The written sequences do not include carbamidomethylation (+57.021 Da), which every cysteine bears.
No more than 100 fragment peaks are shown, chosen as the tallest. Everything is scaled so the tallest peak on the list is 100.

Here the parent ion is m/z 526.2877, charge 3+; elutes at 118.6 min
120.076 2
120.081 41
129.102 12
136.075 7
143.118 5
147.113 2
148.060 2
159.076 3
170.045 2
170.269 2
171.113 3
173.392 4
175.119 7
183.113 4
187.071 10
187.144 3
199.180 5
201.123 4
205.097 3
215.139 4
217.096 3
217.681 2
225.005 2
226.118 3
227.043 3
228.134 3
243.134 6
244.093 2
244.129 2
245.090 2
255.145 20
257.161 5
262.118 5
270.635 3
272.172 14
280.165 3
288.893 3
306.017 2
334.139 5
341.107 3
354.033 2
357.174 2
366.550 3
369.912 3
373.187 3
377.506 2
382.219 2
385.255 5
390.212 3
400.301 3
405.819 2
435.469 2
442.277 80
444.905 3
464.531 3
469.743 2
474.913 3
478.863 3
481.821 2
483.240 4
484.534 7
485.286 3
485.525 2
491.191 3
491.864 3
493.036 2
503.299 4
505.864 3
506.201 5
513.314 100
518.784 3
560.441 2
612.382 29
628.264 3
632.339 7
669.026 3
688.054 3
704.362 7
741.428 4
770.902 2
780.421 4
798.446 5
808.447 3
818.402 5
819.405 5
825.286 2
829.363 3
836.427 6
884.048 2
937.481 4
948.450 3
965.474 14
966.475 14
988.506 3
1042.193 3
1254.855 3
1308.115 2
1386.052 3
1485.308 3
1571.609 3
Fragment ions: none made
ID: unidentified
Observed mass: 1575.841 Da

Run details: Recorded for this sample: organism: human gut microbiota; material: fecal microbes (stool). Peptides were generated by digestion with trypsin. Acquired on Orbitrap Fusion with HCD.